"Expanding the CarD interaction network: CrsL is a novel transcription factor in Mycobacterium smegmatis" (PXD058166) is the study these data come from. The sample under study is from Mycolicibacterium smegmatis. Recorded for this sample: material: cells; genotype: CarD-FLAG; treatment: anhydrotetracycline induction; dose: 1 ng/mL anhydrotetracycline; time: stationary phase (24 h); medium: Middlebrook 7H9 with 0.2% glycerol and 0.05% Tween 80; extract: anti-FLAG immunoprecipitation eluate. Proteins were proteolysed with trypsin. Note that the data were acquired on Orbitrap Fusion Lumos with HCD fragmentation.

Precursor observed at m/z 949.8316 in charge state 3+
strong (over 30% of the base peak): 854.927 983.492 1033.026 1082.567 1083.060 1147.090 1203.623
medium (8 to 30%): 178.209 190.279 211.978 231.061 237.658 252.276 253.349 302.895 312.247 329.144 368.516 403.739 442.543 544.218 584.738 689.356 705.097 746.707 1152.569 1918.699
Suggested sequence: VDNLLEVVGLSGFQTRYPNQLSGGQR - high, 90%
PTMs: none
Theoretical neutral mass: 2846.4675 Da
Matched intensity: 50%
Backbone bonds with an ion: 7 of 25
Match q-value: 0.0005
Neutral mass: 2846.473 Da
Residues the ladder does not order: V1-N3, G9-S11, G12-R26
Fragment ions:
- 983.49: y18 2+
- 1033.03: y19 2+
- 1083.06: y20 2+ iso1
- 1147.09: y21 2+
- 1203.62: y22 2+
- 1082.57: y20 2+
- 854.93: y15 2+
- 329.14: b3